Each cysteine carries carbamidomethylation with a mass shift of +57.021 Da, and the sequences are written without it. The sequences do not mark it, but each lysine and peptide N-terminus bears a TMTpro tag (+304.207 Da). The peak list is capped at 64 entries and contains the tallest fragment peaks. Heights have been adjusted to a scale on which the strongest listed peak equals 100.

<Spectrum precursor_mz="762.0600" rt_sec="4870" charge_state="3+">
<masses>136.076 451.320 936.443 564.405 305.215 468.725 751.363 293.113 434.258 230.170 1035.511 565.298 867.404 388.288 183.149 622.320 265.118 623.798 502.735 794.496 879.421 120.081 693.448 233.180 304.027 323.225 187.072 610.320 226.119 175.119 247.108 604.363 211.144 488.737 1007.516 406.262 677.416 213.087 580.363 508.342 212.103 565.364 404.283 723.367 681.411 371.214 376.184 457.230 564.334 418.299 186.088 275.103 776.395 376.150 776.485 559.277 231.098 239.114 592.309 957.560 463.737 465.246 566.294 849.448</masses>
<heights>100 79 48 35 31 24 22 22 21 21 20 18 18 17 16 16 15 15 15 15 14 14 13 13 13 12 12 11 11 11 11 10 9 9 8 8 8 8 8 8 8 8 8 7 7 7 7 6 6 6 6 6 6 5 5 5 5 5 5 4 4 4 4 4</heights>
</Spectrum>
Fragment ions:
451.320 y1
564.405 y2
693.448 y3
794.496 y4
957.560 y5
434.258 b1
565.298 b2
622.320 b3
751.363 b4
879.421 b5
936.443 b6
1035.511 b7
776.485 y4-H2O
406.262 a1
723.367 a4
1007.516 a7
186.088 QG internal
187.072 GE internal
213.087 TE-H2O internal
231.098 TE internal
247.108 YT-H2O internal
265.118 YT internal
275.103 YE-H2O internal
293.113 YE internal
136.076 imm(Y)
305.215 whole tag
Likeliest peptide: EMGEQGVYEYTELK (99%)
Mods: only the fixed ones
Molecular formula: C89[13C]14H160N18[15N]4O33S
Theoretical neutral mass: 2283.1590 Da
Matched intensity: 60%
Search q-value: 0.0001
Measured neutral mass: 2283.158 Da

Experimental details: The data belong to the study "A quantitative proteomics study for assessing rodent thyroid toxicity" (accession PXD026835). Sample from Rattus norvegicus. Peptides were produced with trypsin as the protease. For these measurements the instrument was Q Exactive HF and fragmentation was done by HCD.